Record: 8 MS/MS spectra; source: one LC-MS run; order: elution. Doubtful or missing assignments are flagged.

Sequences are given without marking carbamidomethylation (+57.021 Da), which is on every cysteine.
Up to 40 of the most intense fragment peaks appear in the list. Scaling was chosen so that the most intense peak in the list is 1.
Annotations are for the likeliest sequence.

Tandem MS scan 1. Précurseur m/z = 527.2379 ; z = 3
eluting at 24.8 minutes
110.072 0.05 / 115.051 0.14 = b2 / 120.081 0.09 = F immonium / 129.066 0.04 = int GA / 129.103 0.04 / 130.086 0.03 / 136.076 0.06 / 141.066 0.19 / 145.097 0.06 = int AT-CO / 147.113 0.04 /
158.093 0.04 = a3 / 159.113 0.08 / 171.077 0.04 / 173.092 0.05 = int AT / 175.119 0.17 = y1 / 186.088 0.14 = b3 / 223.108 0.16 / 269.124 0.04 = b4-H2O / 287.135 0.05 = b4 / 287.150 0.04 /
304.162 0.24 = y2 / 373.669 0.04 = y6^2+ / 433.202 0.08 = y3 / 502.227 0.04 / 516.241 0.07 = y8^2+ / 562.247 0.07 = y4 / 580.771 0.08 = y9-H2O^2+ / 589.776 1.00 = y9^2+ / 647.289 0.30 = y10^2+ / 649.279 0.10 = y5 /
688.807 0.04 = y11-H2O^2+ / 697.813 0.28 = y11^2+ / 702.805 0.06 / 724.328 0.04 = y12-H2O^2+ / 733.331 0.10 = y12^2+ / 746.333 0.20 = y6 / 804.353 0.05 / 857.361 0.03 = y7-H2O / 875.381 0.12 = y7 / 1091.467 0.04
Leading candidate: GGATDFREPSEEER [almost certain, 99%]
Bonds covered: 12 of 13 | Observed mass: 1578.692 Da | Order not fixed by the main ion series: none

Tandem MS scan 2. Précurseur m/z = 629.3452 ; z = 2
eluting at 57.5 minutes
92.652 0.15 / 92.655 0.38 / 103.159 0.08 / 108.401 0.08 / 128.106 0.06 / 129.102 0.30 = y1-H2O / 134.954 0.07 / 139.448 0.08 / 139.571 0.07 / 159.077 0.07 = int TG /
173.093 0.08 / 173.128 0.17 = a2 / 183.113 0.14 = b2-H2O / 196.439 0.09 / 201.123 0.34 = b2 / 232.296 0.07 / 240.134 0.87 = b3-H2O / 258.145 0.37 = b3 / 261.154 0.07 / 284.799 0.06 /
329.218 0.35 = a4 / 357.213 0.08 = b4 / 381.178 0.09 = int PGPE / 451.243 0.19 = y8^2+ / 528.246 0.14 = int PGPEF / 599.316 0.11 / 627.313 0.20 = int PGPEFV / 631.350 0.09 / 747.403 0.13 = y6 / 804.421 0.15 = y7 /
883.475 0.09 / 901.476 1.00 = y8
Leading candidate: VTGVPGPEFVQK [highly likely, 90%]
Bonds covered: 5 of 11 | Observed mass: 1256.676 Da | Order not fixed by the main ion series: V1-T2, P7-K12

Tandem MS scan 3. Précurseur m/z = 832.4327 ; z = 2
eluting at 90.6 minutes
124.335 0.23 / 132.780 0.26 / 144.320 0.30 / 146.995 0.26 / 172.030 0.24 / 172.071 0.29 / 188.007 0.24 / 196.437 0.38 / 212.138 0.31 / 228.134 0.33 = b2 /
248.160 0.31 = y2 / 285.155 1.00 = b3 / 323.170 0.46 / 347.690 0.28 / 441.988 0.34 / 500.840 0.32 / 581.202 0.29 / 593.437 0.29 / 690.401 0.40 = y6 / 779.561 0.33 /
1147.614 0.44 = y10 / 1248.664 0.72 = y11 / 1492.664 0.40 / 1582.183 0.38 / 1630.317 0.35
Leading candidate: INGMTTENLSLLETK [highly likely, 90%]
Bonds covered: 6 of 14 | Observed mass: 1662.851 Da | Order not fixed by the main ion series: I1-N2, T6-L9, S10-E13, T14-K15

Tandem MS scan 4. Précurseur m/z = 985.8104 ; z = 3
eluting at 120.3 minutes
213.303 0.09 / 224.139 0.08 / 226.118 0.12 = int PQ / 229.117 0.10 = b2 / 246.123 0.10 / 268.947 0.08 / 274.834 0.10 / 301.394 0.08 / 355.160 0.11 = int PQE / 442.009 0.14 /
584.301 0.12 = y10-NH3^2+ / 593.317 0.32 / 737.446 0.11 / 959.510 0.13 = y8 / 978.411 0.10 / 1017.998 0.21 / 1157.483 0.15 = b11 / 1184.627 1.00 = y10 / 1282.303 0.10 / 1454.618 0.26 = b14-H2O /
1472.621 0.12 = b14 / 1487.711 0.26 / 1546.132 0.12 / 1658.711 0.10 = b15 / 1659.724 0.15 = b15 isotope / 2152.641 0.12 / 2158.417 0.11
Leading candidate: VEMGTSSHNDVDLSWIPQETLNQINK [about even, 60%]; else something unlisted [about even, 40%]
Observed mass: 2954.409 Da

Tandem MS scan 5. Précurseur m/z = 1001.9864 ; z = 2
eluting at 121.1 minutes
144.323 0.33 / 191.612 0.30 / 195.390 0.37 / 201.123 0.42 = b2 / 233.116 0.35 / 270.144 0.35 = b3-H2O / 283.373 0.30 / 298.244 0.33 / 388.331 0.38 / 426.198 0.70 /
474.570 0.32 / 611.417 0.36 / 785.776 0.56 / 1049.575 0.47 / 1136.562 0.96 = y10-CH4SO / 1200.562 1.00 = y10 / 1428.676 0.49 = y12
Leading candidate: SISSSLVEPEFVM[+15.9949]TDFAK [about even, 60%]; else something unlisted [about even, 40%]
Observed mass: 2001.958 Da

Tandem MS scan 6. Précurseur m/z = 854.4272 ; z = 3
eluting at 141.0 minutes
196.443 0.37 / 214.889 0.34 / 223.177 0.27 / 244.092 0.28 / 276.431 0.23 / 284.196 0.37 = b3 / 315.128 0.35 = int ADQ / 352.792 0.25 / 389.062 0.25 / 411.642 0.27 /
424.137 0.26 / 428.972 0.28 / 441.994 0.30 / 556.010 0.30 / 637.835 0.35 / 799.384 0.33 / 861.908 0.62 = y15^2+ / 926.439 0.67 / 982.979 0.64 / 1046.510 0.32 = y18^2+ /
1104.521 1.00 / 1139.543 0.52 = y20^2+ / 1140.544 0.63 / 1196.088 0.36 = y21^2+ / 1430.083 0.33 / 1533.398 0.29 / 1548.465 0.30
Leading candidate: AVLADQLQAEAELFAEAEEMRAR [about even, 60%]; else something unlisted [about even, 40%]
Observed mass: 2560.260 Da

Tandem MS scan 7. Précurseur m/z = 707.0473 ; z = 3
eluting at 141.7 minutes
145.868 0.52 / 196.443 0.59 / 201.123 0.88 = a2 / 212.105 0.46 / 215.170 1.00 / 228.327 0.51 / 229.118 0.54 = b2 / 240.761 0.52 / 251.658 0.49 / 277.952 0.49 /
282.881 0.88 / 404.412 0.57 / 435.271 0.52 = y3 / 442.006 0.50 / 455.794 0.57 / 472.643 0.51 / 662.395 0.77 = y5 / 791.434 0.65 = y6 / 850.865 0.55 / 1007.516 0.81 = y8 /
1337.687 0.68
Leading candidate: VELEAKLESLTDEINFLR [highly likely, 90%]
Bonds covered: 5 of 17 | Observed mass: 2118.120 Da | Order not fixed by the main ion series: V1-E2, L3-L10, T11-D12, I14-N15, F16-R18

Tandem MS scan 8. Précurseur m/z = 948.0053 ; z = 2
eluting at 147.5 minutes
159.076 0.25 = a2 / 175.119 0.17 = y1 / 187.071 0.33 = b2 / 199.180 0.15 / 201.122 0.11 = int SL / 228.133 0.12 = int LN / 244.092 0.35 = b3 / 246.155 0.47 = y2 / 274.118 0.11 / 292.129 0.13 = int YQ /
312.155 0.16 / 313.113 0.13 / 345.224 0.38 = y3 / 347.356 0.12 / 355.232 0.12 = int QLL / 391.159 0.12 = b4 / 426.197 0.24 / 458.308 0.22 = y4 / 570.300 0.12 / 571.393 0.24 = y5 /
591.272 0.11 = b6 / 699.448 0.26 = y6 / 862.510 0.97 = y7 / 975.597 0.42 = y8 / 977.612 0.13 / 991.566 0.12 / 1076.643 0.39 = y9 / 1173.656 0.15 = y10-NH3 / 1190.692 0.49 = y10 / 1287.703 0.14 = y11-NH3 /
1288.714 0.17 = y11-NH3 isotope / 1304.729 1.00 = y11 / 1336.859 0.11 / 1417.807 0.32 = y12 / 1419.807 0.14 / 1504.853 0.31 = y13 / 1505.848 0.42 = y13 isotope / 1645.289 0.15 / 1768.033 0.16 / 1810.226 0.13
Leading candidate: DAGFSLNNTIYQLLVAR [almost certain, 99%]
Bonds covered: 15 of 16 | Observed mass: 1893.996 Da | Order not fixed by the main ion series: D1-A2

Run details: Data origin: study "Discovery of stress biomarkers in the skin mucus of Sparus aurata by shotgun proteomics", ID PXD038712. This one is from Sparus aurata. The sample: material: skin mucus; treatment: hypoxia. Proteins were cut into peptides with trypsin. Tandem mass spectra were obtained on Q Exactive.